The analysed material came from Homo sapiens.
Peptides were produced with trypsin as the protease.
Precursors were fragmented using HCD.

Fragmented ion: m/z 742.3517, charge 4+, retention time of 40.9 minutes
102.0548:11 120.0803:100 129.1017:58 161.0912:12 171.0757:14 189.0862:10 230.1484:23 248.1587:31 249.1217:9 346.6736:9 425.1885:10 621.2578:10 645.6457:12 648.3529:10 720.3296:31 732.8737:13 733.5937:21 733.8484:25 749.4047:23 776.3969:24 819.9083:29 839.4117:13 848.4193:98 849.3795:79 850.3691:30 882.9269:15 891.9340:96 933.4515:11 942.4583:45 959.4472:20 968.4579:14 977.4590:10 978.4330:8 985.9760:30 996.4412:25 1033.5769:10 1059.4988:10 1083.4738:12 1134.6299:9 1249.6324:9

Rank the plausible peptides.
TKSC[Carbamidomethyl]SGVEFSTSGSSNTDTGKVTGTLETK
Probability correct: 99%

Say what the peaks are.
imm(E) = 102.05 | imm(F) = 120.08 | y1-H2O+ = 129.10 | ST-CO internal = 161.09 | ST-H2O internal = 171.08 | ST internal = 189.09 | b2+ = 230.15 | y2+ = 248.16 | b8++ = 425.19 | b6+ = 621.26 | y6+ = 648.35 | b7+ = 720.33 | y14++ = 732.87 | y7+ = 749.40 | y15++ = 776.40 | y16++ = 819.91 | y17-H2O++ = 839.41 | y17++ = 848.42 | b8+ = 849.38 | b17-H2O++ = 850.37 | y18-H2O++ = 882.93 | y18++ = 891.93 | y19-H2O++ = 933.45 | y19++ = 942.46 | y20-NH3++ = 977.46 | b9-H2O+ = 978.43 | y20++ = 985.98 | b9+ = 996.44 | y10+ = 1033.58 | y21++ = 1059.50 | b10+ = 1083.47 | y11+ = 1134.63

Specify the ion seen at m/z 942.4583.
m/z: 942.4583 | Ion: y19++ | Description: the last 19 residues (TSGSSNTDTGKVTGTLETK), charge 2+

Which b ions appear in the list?
b2, b6, b7, b8, b9 and b10.